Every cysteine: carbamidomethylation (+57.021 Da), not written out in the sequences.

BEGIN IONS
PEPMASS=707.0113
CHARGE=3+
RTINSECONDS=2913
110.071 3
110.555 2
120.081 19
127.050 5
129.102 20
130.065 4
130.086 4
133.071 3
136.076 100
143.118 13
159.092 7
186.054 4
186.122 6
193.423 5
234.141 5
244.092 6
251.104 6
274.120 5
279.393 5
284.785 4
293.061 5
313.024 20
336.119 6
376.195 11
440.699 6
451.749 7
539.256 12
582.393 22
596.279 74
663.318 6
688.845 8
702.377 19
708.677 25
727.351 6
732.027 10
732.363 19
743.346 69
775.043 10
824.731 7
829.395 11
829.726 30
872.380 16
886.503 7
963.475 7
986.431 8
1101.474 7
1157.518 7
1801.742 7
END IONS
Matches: {"IAVGGFRAGSCGRSFGYRSGG": 0.60}
Marked peaks:
120.081,imm. F
136.076,imm. Y
376.195,y_4
539.256,y_5
596.279,y_6
688.845,b_14++
743.346,y_7

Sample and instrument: This one is from Homo sapiens. Fragmentation was done with HCD.